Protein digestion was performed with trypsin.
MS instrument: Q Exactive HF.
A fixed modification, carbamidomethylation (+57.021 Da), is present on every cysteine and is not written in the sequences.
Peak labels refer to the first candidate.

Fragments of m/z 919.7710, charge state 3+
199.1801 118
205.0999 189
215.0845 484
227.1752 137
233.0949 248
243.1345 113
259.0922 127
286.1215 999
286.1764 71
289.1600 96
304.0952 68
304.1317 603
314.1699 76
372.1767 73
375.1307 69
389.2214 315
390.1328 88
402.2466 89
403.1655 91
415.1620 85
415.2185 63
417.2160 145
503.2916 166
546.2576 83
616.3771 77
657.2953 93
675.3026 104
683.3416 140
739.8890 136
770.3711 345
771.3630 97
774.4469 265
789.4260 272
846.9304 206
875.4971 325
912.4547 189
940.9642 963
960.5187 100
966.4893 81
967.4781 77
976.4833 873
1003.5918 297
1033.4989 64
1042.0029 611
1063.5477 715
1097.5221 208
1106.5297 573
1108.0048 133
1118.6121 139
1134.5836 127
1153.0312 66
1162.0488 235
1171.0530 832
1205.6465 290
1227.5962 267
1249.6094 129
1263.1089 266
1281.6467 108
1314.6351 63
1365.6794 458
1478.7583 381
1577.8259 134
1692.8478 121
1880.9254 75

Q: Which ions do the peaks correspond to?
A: 289.1600 is y2, 402.2466 is y3, 503.2916 is y4, 616.3771 is y5, 774.4469 is y7, 875.4971 is y8, 1003.5918 is y9, 1118.6121 is y10, 1205.6465 is y11, 1365.6794 is y12, 683.3416 is y12^2, 1478.7583 is y13, 739.8890 is y13^2, 1577.8259 is y14, 789.4260 is y14^2, 1692.8478 is y15, 846.9304 is y15^2, 912.4547 is y16^2, 1880.9254 is y17, 940.9642 is y17^2, 976.4833 is y18^2, 1042.0029 is y19^2, 1106.5297 is y20^2, 1171.0530 is y21^2, 1227.5962 is y22^2, 1263.1089 is y23^2, 233.0949 is b2, 304.1317 is b3, 417.2160 is b4, 546.2576 is b5, 675.3026 is b6, 967.4781 is y18-18^2, 1033.4989 is y19-17^2, 1097.5221 is y20-18^2, 1162.0488 is y21-18^2, 215.0845 is b2-18, 286.1215 is b3-18, 657.2953 is b6-18, 205.0999 is a2, 389.2214 is a4, 243.1345 is internal IE, 259.0922 is internal EE, 286.1764 is internal TAI, 304.0952 is internal GMD, 314.1699 is internal AIE, 372.1767 is internal IEE, 375.1307 is internal AGMD, 390.1328 is internal EEM, 403.1655 is internal GMDV, 415.2185 is internal TAIE

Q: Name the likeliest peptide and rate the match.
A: MTAIEEMAGMDVLCSDKTGTLTLNR (confidence 99%)

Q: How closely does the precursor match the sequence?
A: Using the theoretical m/z of 919.7690, one obtains an error of +2.1 ppm.